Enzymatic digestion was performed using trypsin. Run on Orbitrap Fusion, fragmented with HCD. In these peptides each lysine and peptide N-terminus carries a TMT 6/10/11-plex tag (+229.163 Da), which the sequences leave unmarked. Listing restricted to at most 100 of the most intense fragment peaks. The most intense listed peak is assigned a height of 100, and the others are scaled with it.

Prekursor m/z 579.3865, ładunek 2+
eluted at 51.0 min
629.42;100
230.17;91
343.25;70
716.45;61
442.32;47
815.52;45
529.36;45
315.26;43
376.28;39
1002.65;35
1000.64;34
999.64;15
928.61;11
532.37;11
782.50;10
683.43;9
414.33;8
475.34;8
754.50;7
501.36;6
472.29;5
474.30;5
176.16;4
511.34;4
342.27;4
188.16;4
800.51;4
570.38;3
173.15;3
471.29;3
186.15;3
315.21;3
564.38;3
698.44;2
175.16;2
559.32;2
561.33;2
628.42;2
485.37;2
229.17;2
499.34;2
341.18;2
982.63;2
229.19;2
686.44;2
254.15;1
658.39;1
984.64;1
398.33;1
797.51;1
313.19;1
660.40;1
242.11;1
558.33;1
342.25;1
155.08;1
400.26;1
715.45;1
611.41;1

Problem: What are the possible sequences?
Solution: IVSPGVK
Assignment confidence: secure, 99%

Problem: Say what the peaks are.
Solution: 376.28 = y1, 475.34 = y2, 532.37 = y3, 629.42 = y4, 315.21 = y4++, 716.45 = y5, 815.52 = y6, 343.25 = b1, 442.32 = b2, 529.36 = b3, 683.43 = b5, 782.50 = b6, 611.41 = y4-H2O, 698.44 = y5-H2O, 797.51 = y6-H2O, 511.34 = b3-H2O, 315.26 = a1, 414.33 = a2, 501.36 = a3, 754.50 = a6, 570.38 = precursor-H2O++, 155.08 = internal PG, 242.11 = internal SPG, 254.15 = internal PGV, 341.18 = internal VSPG, 230.17 = whole tag

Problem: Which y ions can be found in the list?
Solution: y1, y2, y3, y4, y5 and y6.